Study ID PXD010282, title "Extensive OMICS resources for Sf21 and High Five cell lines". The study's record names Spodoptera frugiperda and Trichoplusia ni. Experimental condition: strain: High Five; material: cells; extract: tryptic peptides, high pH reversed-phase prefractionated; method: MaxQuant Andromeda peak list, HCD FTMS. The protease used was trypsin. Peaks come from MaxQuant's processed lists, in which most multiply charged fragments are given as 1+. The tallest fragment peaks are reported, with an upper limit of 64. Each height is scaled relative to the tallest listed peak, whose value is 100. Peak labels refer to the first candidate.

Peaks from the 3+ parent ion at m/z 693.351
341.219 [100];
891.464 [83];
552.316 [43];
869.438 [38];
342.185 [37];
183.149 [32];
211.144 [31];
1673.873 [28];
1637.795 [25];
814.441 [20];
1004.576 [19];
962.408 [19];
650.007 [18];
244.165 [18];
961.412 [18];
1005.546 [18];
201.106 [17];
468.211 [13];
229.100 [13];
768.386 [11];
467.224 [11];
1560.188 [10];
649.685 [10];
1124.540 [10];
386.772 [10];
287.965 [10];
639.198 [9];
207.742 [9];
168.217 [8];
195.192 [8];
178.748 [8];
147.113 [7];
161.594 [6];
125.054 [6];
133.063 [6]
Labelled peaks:
y1 147.113
y2 244.165
y3 341.219
y5 552.316
y8 891.464
y15 1637.795
b2 229.100
b3 342.185
b9 961.412
a2 201.106
internal-PI-CO 183.149
internal-PI 211.144
b9 iso1 962.408
Call: MPIVM[+15.9949]SDGNIITHTPNPPK
Confidence in the match: 99%
Competing matches: n/a
Modifications: oxidation on M5; Calculated mass: 2077.0336 Da; Matched intensity: 61%